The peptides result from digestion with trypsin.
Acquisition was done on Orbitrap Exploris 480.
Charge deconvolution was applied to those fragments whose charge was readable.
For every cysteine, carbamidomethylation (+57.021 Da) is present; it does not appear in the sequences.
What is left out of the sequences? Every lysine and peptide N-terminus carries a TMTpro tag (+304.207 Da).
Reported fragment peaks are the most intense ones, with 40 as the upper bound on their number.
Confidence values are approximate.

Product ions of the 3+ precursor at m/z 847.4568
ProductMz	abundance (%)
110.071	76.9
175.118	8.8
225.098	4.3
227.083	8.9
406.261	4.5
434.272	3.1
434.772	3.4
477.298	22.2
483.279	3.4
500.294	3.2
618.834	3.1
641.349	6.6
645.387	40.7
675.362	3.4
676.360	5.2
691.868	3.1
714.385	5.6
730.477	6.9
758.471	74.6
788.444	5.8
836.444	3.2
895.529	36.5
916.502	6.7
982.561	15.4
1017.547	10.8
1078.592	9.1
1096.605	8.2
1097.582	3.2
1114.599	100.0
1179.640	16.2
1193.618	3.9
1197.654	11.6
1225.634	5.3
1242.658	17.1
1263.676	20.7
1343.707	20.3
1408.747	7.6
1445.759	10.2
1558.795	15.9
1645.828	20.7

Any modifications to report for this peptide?
Modifications to report: none.

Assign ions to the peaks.
175.118: y1 +R
675.362: y6
788.444: y7 +L
916.502: y8 +Q
1017.547: y9 +T
1114.599: y10 +P
1242.658: y11 +Q
1343.707: y12 +T
1558.795: y14 +NT
1645.828: y15 +S
406.261: b1 +T
477.298: b2 +A
645.387: b4 +PA
758.471: b5 +L
895.529: b6 +H
982.561: b7 +S
1096.605: b8 +N
1197.654: b9 +T
1097.582: y10-17
1225.634: y11-17
1078.592: b8-18
1179.640: b9-18
1408.747: b11-18
730.477: a5
225.098: int(HS)
110.071: immonium H

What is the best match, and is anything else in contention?
1. TAPALHSNTTQPTQLMANAIR - very strong

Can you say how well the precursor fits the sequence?
Calculation gives m/z 847.4573, hence an error of -0.6 ppm.

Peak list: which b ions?
b1, b2, b4, b5, b6, b7, b8 and b9.